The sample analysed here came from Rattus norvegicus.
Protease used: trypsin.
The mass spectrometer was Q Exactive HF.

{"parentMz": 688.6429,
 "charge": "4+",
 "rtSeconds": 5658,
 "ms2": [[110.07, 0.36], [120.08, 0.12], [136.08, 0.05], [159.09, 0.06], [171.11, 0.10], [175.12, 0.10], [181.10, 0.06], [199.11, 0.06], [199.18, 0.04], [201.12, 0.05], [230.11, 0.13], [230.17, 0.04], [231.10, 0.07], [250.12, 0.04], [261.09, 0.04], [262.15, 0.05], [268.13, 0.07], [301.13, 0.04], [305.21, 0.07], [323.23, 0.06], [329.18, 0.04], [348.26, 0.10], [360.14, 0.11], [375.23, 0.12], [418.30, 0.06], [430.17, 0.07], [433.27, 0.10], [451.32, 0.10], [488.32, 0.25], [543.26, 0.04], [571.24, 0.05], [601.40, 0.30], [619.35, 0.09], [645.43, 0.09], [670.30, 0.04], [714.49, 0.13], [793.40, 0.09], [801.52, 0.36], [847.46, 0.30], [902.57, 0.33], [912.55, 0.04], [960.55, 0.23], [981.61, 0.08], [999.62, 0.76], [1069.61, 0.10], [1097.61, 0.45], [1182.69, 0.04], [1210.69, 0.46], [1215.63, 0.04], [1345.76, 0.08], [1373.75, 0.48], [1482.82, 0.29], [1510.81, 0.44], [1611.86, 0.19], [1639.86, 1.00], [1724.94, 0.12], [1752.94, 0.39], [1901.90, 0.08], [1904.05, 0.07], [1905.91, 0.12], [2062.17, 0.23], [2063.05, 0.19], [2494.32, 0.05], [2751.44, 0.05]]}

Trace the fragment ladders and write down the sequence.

In neutral form, the 4+ precursor at m/z 688.6429 has a mass of 2750.542 Da.

y series read C-terminus first; origin at water plus a proton (19.018):
y1 175.12: +156.10 = R
y2 262.15: +87.03 = S
y3 375.23: +113.08 = L/I
y4 488.32: +113.09 = L/I
y5 601.40: +113.08 = L/I
y6 714.49: +113.09 = L/I
y7 801.52: +87.03 = S
y8 902.57: +101.05 = T
y9 999.62: +97.05 = P
Delta mass, final y ion to intact peptide (MH+): 1751.93 = a gap of unknown composition

From the N-terminus, the b series, with one proton (1.007) as its origin:
b1 433.27: +432.26 = Q with the terminal +304.21
b2 619.35: +186.08 = W
b4 847.46: +228.11 = maybe D + L/I, or E + V, or M + P; order not shown
b5 960.55: +113.09 = L/I
b6 1097.61: +137.06 = H
b7 1210.69: +113.08 = L/I
b8 1373.75: +163.06 = Y
b9 1510.81: +137.06 = H
b10 1639.86: +129.05 = E
b11 1752.94: +113.08 = L/I

That gives [TMTpro]-QW[228.11 Da]LHLYHELPTSLLLLSR; these steps do not settle the rest. I and L are not distinguished.

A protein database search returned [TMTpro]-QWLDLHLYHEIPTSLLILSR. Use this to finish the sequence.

The gap of 228.11 is LD, calculated 228.111.
Peptide mass: 2750.544 Da (calculated).

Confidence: firm
Peak assignments:
- y1+, 175.12
- y2+, 262.15
- y3+, 375.23
- y4+, 488.32
- y5+, 601.40
- y6+, 714.49
- y7+, 801.52
- y8+, 902.57
- y9+, 999.62
- b1+, 433.27
- b2+, 619.35
- b4+, 847.46
- b5+, 960.55
- b6+, 1097.61
- b7+, 1210.69
- b8+, 1373.75
- b9+, 1510.81
- b10+, 1639.86
- b11+, 1752.94
- y9-H2O+, 981.61
- a6+, 1069.61
- a7+, 1182.69
- a8+, 1345.76
- a9+, 1482.82
- a10+, 1611.86
- a11+, 1724.94
- internal PT-CO, 171.11
- internal PT-H2O, 181.10
- internal PT, 199.11
- internal SL, 201.12
- internal YH, 301.13
- internal YHE, 430.17
- internal LYHE, 543.26
- immonium H, 110.07
- immonium Y, 136.08
- immonium W, 159.09
- cleaved tag, 305.21